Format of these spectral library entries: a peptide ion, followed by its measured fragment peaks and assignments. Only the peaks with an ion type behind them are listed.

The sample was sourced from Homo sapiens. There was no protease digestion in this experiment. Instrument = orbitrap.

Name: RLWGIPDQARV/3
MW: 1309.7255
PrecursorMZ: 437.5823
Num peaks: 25
112.0870 7 imm. R-NH3
118.0863 5 y1
159.0917 9 imm. W
242.1975 3 a2
253.1662 3 b2-NH3
257.1610 4 y2-NH3
270.1929 3 b2
341.1459 4 int. PDQ
343.1847 19 y6(2+)
345.2246 6 y3
356.2046 3 int. QAR
357.1896 5 int. LWG
428.2766 6 a3
456.2749 4 b3
473.2830 48 y4
485.2983 25 a4
496.2660 7 b4-NH3
513.2932 100 b4
568.2845 3 int. PDQAR
571.2830 4 y5-NH3
588.3096 54 y5
598.3819 75 a5
626.3773 13 b5
668.3391 4 y6-NH3
685.3627 64 y6
Match probability: 99%

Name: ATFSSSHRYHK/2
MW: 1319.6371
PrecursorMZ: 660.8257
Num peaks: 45
110.0713 28 imm. H
112.0870 4 imm. R-NH3
120.0808 100 imm. F
129.1022 21 y1-H2O
130.0863 6 y1-NH3
136.0756 3 imm. Y
145.0971 21 a2
147.1127 11 y1
155.0815 6 b2-H2O
173.0921 20 b2
207.1129 5 int. FS-CO
221.1288 16 int. TF-CO
235.1080 8 int. FS
249.1237 5 int. TF
266.1618 7 y2-H2O
273.1353 4 int. YH-CO
284.1722 6 y2
301.1298 6 int. YH
302.1502 17 b3-H2O
336.1541 3 int. TFS
457.7323 5 y7(2+)
468.2314 3 int. SSHR
501.2487 8 y8(2+)
594.2865 4 int. HRYH
603.3358 7 y4
616.3030 4 y10-H2O(2+)
625.3064 7 y10(2+)
740.3979 17 y5
809.4203 4 y6-H2O
857.3915 3 b8-NH3
874.4172 15 b8
896.4486 6 y7-H2O
897.4375 7 y7-NH3
914.4597 47 y7
983.4772 9 y8-H2O
984.4680 14 y8-NH3
1001.4903 73 y8
1009.4825 8 a9
1037.4784 7 b9
1130.5483 5 y9-H2O
1131.5361 10 y9-NH3
1146.5444 7 a10
1148.5593 49 y9
1174.5408 4 b10
1320.6477 22 p
Match probability: 99%

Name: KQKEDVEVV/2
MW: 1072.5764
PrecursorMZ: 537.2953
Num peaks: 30
118.0863 35 y1
217.1547 34 y2
239.1506 18 b2-H2O
240.1344 32 b2-NH3
257.1611 12 b2
306.6533 10 b5-NH3(2+)
315.1666 15 b5(2+)
344.1450 7 int. EDV
356.1871 8 b6-NH3(2+)
364.7005 16 b6(2+)
420.7087 7 b7-NH3(2+)
429.2219 16 b7(2+)
472.2409 6 int. KEDV
473.1885 6 int. EDVE
496.2878 11 b4-H2O
501.2336 7 int. QKED
514.2979 6 b4
611.3149 14 b5-H2O
612.2982 9 b5-NH3
629.3254 40 b5
700.3989 47 a6
710.3839 7 b6-H2O
711.3718 6 b6-NH3
728.3931 33 b6
829.4412 7 a7
839.4259 16 b7-H2O
840.4142 11 b7-NH3
857.4372 100 b7
928.5090 39 a8
956.5047 9 b8
Match probability: 99%

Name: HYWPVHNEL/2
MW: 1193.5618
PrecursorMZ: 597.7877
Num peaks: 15
110.0713 100 imm. H
132.1020 5 y1
136.0757 60 imm. Y
243.1343 3 y2-H2O
273.1353 19 a2
301.1298 18 b2
383.2072 3 int. WPV
469.1977 6 b3-H2O
487.2091 8 b3
495.2184 2 y4-NH3
512.2470 7 y4
577.2738 3 int. PVHNE
683.3322 8 b5
708.3667 4 y6
820.3902 4 b6
Match probability: 90%